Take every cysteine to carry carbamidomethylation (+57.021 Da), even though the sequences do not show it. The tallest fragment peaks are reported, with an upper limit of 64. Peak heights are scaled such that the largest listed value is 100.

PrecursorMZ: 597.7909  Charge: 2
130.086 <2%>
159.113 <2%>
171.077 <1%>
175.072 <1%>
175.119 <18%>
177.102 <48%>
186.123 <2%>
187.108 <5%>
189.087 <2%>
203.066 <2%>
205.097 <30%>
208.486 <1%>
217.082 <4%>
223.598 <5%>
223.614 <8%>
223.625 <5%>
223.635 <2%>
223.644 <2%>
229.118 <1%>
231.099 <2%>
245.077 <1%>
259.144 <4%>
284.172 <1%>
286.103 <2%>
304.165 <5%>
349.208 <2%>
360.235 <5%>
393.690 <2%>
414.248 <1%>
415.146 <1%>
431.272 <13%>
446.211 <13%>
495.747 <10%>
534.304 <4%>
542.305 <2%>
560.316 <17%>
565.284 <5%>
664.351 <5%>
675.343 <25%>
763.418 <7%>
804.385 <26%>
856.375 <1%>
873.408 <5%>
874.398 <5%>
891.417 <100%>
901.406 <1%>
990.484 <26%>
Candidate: GFVSEDEAGKR
How sure: 99%
Close rivals: none in contention
Modifications: none
Chemical formula: C50H79N15O19
Monoisotopic mass: 1193.5677 Da
Bonds covered: 8 of 10
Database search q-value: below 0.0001
Neutral mass: 1193.567 Da
Order not shown by the fragments: G1-F2, G9-K10
Ions assigned:
130.086 <2%> none
159.113 <2%> internal VS-CO
171.077 <1%> none
175.072 <1%> none
175.119 <18%> y1
177.102 <48%> a2
186.123 <2%> internal GK
187.108 <5%> internal VS
189.087 <2%> internal SE-CO
203.066 <2%> none
205.097 <30%> b2
208.486 <1%> none
217.082 <4%> internal SE
223.598 <5%> none
223.614 <8%> none
223.625 <5%> none
223.635 <2%> none
223.644 <2%> none
229.118 <1%> none
231.099 <2%> none
245.077 <1%> internal ED
259.144 <4%> none
284.172 <1%> none
286.103 <2%> none
304.165 <5%> b3
349.208 <2%> none
360.235 <5%> y3
393.690 <2%> y7-H2O++
414.248 <1%> y4-NH3
415.146 <1%> none
431.272 <13%> y4
446.211 <13%> y8++
495.747 <10%> y9++
534.304 <4%> none
542.305 <2%> y5-H2O
560.316 <17%> y5
565.284 <5%> none
664.351 <5%> none
675.343 <25%> y6
763.418 <7%> none
804.385 <26%> y7
856.375 <1%> none
873.408 <5%> y8-H2O
874.398 <5%> y8-NH3
891.417 <100%> y8
901.406 <1%> none
990.484 <26%> y9

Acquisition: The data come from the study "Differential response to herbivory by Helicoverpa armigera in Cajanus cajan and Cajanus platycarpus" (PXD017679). The sample analysed here came from Cajanus cajan. Leaf proteomes of pod borer susceptible Cajanus cajan and resistant wild relative Cajanus platycarpus are compared after Helicoverpa armigera herbivory. The design likely includes control and herbivore-fed leaves at time points such as 96 h. Recorded for this sample: material: leaf. The digest was prepared with trypsin. Instrument used: Q Exactive HF.